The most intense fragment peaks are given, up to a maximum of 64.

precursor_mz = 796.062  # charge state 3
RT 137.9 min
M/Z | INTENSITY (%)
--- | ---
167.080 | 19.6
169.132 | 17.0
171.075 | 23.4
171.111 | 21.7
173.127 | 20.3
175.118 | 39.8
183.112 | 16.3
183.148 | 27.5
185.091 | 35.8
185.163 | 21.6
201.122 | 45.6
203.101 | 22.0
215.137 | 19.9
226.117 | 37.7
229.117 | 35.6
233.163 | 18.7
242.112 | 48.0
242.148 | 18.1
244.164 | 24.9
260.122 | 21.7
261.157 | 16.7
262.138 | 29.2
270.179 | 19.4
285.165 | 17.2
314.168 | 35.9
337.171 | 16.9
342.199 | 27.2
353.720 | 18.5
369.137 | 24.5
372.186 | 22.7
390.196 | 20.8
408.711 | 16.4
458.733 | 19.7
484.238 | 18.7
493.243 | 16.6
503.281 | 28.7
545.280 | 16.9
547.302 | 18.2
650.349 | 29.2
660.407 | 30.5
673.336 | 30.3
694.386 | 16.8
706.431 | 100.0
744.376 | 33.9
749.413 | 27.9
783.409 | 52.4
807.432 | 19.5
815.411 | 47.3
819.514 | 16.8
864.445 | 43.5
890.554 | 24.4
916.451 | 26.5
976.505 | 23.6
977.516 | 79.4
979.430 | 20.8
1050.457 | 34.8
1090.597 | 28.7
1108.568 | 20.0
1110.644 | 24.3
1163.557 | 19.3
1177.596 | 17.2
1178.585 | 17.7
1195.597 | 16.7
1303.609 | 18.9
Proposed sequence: RQPYQAATSTSSMLDVFLQDK [secure, 99%]
Calculated monoisotopic mass: 2385.1635 Da
Matched intensity: 37%
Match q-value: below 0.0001
Source protein: Ubiquitin associated protein 2-like (UBAP2L, A0A671VQJ6)
Protein positions: 444-464
Species: Sparus aurata
Precursor neutral mass: 2385.164 Da
Order not fixed by the main ion series: R1-Q2, P3-Y4, S9-S11, D20-K21
Interpreted peaks: 242.112 [int(ATS-H2O)] | 260.122 [int(ATS)] | 262.138 [y2] | 285.165 [b2] | 337.171 [b5^2+] | 372.186 [y3-H2O] | 390.196 [y3] | 458.733 [b8^2+] | 493.243 [b9-H2O^2+] | 503.281 [y4] | 545.280 [b4] | 650.349 [y5] | 673.336 [b5] | 744.376 [b6] | 749.413 [y6] | 815.411 [b7] | 864.445 [y7] | 916.451 [b8] | 977.516 [y8] | 1108.568 [y9] | 1177.596 [y10-H2O] | 1178.585 [y10-NH3] | 1195.597 [y10]

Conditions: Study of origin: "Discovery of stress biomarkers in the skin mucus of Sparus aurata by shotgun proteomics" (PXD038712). The sample derives from Sparus aurata. Recorded for this sample: material: skin mucus; treatment: hypoxia. Enzyme: trypsin. Mass spectrometer used: Q Exactive.